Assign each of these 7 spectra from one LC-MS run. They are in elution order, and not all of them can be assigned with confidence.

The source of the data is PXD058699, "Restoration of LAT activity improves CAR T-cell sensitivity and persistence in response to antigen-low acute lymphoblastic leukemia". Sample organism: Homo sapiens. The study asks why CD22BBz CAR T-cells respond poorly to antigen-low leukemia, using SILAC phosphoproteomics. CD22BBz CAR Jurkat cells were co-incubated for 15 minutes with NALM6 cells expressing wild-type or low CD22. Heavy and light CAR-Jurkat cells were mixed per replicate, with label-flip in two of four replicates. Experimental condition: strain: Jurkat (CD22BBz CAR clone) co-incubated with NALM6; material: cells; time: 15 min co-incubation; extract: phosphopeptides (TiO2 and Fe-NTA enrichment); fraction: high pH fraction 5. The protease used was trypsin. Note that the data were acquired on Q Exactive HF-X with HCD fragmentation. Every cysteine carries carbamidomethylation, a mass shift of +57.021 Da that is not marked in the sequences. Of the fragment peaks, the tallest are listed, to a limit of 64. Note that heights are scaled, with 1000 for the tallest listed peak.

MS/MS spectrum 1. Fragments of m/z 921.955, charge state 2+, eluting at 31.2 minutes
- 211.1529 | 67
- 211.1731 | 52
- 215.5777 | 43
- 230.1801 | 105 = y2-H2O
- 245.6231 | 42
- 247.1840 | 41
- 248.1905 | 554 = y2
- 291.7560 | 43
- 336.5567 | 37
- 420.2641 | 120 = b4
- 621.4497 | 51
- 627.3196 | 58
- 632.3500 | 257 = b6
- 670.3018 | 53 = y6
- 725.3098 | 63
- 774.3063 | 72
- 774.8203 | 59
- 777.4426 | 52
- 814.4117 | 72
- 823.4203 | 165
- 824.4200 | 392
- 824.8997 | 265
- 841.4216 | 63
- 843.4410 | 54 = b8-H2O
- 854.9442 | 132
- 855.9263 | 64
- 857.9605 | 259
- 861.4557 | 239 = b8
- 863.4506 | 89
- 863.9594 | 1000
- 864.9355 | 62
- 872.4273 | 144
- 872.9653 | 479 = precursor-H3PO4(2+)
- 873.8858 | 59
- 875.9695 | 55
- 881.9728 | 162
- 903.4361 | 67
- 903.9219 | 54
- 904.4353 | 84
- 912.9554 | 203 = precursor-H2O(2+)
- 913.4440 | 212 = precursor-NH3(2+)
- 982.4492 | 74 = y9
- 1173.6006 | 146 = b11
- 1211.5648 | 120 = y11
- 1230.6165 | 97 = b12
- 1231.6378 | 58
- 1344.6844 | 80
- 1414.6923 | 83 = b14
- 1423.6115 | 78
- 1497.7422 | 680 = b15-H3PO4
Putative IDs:
1) R[+6.0201]GSLPDTQPSQGPST[+79.9663]PK[+4.0251] (85%)
2) other (15%)
Modified residues: a heavy SILAC label on R1, phosphorylation on T15 and a SILAC label on K17
Elemental formula: C67[13C]6H118[2H]4N23O30P
Backbone bonds with an ion: 7 of 16
Species: Homo sapiens
Order not shown by the fragments: R1-L4, P5-D6, T7-Q8, P9-Q11, P13-S14, P16-K17

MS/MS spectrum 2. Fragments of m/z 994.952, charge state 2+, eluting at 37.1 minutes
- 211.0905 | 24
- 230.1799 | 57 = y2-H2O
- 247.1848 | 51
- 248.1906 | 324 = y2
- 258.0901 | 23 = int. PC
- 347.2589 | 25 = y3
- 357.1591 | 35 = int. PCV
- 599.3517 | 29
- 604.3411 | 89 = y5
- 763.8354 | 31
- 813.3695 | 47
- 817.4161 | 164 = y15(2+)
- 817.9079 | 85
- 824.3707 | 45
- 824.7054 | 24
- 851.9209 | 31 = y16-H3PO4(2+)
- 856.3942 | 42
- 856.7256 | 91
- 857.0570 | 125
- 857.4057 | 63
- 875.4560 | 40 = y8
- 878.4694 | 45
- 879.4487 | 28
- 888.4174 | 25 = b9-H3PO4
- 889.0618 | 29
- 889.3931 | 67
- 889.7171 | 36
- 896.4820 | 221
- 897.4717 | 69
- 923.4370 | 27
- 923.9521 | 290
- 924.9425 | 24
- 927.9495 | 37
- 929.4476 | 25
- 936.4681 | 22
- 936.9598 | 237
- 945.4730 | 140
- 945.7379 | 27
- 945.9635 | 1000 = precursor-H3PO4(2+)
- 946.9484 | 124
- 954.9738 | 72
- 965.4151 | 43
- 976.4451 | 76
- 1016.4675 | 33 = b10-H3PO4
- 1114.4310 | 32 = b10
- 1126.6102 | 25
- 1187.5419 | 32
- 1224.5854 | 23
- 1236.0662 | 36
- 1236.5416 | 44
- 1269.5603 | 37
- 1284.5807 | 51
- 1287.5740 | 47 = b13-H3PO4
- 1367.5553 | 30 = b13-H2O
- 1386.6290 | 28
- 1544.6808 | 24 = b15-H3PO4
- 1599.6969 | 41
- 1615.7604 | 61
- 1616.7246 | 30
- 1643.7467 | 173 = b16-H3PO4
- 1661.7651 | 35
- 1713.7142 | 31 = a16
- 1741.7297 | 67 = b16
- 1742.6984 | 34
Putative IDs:
1) STS[+79.9663]GPR[+6.0201]PGCQPSSPCVPK[+4.0251] (60%)
2) S[+79.9663]TSGPR[+6.0201]PGCQPSSPCVPK[+4.0251] (25%)
3) other (15%)
Species: Homo sapiens

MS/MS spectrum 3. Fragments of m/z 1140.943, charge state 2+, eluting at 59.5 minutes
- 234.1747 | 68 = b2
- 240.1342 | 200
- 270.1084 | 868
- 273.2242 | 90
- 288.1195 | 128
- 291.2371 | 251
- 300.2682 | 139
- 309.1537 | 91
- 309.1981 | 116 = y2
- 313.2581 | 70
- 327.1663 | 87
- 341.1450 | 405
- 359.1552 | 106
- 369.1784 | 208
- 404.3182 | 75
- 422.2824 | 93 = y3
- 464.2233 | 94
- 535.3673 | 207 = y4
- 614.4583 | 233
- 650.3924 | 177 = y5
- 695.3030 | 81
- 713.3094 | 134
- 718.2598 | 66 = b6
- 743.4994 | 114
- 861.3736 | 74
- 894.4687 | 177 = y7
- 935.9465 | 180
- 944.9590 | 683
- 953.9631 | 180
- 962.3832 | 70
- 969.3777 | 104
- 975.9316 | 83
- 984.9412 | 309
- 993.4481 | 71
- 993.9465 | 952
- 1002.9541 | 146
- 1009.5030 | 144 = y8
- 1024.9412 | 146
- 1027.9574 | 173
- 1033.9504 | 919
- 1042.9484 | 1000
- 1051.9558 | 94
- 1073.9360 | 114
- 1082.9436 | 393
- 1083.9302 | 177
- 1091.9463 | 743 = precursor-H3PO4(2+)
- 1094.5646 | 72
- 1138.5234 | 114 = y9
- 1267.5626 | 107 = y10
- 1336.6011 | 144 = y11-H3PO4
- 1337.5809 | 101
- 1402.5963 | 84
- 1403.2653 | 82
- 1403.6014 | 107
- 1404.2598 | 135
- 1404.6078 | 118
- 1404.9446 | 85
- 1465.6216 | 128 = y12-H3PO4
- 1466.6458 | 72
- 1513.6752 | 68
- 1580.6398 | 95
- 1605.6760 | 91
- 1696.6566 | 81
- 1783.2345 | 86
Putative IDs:
1) K[+4.0251]TSS[+79.9663]DDES[+79.9663]EEDEDDLLQR[+6.0201] (50%)
2) K[+4.0251]TS[+79.9663]SDDES[+79.9663]EEDEDDLLQR[+6.0201] (45%)
Species: Homo sapiens

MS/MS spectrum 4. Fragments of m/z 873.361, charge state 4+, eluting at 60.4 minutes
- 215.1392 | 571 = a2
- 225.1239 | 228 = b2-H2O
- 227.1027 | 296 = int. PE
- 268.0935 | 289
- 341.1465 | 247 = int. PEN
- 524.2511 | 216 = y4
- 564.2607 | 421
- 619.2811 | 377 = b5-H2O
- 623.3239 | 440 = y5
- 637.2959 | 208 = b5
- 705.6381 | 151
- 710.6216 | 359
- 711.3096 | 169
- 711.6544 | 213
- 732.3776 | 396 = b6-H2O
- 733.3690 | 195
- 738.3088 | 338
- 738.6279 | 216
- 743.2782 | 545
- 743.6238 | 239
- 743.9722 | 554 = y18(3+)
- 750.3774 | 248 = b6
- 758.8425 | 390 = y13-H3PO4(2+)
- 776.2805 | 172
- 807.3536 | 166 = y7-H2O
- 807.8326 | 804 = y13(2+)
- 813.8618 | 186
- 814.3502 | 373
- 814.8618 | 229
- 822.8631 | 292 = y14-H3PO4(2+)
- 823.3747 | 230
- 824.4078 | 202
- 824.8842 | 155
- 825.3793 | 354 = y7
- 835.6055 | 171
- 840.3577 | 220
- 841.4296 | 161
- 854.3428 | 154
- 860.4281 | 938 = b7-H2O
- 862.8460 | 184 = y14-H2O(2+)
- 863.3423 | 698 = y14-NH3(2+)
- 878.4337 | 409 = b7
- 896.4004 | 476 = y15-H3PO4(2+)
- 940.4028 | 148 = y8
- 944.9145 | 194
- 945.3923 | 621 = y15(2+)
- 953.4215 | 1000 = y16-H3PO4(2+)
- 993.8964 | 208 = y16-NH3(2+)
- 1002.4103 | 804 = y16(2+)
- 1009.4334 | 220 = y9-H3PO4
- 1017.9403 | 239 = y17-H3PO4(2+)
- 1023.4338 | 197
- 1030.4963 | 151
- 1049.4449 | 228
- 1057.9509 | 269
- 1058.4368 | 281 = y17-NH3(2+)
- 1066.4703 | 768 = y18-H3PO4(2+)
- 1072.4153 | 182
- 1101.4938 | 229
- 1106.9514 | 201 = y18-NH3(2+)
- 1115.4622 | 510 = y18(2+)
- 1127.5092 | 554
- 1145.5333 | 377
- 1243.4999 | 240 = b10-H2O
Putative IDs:
1) ELEQHIQTS[+79.9663]DPENFQSEER[+6.0201]S[+79.9663]DSDVNNDR[+6.0201] (55%)
2) ELEQHIQT[+79.9663]SDPENFQSEER[+6.0201]S[+79.9663]DSDVNNDR[+6.0201] (20%)
3) ELEQHIQTS[+79.9663]DPENFQS[+79.9663]EER[+6.0201]SDSDVNNDR[+6.0201] (15%)
4) ELEQHIQT[+79.9663]SDPENFQS[+79.9663]EER[+6.0201]SDSDVNNDR[+6.0201] (5%)
Species: Homo sapiens

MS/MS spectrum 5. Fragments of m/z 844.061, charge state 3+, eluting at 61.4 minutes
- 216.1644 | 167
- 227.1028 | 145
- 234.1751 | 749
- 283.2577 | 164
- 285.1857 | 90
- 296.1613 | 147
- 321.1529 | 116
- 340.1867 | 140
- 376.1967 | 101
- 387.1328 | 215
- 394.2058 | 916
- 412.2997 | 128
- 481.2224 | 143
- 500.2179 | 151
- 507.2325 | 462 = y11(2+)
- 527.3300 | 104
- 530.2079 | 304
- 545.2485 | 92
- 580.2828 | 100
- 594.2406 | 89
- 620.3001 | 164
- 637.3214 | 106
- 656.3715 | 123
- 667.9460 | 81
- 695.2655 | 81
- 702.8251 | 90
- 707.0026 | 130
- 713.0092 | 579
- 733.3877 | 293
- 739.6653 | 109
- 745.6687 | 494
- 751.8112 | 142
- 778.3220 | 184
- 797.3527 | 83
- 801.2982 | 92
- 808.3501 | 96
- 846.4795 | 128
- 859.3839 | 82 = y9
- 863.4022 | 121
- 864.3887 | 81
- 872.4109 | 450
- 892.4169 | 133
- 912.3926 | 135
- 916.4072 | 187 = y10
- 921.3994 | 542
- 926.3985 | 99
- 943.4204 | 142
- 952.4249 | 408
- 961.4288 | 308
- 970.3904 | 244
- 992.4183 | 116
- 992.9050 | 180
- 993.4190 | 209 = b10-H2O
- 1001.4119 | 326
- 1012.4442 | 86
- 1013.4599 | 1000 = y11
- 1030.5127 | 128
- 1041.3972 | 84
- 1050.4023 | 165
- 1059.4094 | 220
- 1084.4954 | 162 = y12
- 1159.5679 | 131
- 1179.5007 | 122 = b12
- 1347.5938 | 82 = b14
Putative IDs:
1) GEPPTPPS[+79.9663]PAPAPAVAPGGSSESSSGR[+6.0201] (35%)
2) GEPPT[+79.9663]PPSPAPAPAVAPGGSSESSSGR[+6.0201] (25%)
3) other (40%)

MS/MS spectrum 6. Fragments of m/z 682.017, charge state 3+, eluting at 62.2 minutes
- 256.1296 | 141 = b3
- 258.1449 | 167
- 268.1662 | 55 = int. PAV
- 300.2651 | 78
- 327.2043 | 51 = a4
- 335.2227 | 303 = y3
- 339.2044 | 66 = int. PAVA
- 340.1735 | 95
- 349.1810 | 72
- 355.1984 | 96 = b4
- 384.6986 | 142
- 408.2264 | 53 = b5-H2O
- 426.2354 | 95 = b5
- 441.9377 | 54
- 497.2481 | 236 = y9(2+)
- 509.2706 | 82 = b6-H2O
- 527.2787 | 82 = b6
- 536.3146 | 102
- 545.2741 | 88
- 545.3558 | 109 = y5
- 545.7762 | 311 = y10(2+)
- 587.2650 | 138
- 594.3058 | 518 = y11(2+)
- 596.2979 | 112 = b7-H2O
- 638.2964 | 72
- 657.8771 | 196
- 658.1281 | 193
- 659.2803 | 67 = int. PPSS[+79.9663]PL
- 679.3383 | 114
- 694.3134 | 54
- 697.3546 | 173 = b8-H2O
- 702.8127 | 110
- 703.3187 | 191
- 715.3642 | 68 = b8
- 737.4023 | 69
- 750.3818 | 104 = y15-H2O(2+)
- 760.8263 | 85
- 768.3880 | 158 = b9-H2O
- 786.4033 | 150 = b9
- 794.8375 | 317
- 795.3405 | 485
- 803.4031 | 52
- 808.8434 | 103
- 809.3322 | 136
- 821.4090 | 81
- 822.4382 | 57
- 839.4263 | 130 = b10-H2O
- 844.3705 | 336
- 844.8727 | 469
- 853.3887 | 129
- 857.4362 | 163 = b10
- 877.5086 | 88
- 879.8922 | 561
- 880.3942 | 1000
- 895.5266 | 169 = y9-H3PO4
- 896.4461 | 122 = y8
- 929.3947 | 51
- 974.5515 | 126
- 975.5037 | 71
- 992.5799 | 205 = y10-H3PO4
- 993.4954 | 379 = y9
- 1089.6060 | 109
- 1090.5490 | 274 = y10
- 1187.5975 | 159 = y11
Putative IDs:
1) SPAVATSTAAPPPPSS[+79.9663]PLPSK[+4.0251] (80%)
2) SPAVATSTAAPPPPS[+79.9663]SPLPSK[+4.0251] (15%)
Species: Homo sapiens

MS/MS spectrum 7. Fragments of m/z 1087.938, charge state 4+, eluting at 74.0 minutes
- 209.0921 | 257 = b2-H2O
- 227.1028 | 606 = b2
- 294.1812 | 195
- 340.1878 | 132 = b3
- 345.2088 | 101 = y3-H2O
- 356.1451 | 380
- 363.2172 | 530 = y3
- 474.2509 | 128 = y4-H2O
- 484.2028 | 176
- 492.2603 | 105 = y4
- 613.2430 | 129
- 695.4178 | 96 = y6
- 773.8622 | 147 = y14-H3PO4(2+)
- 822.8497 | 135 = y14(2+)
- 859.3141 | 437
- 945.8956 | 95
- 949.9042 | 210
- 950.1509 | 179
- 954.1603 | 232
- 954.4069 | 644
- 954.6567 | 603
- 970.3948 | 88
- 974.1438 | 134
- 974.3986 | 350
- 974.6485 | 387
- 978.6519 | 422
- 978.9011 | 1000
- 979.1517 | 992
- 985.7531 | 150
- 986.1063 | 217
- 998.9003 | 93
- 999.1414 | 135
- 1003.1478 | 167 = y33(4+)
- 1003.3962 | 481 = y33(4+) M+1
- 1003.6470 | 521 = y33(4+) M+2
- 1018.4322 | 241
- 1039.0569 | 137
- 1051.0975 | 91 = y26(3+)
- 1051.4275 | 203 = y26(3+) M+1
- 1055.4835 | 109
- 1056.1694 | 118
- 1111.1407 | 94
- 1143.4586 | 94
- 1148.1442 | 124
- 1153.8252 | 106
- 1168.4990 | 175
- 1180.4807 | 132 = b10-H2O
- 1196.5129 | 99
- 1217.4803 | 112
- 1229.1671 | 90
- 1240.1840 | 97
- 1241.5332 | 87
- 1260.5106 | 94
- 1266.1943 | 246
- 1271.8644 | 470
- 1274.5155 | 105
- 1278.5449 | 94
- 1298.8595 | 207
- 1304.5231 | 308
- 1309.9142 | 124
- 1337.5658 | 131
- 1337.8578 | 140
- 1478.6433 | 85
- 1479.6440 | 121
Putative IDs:
1) EPIPEEQEMDFR[+6.0201]PVDEGEECS[+79.9663]DSEGS[+79.9663]HNEEAK[+4.0251]EPDK[+4.0251] (30%)
2) EPIPEEQEMDFR[+6.0201]PVDEGEECS[+79.9663]DS[+79.9663]EGSHNEEAK[+4.0251]EPDK[+4.0251] (30%)
3) other (40%)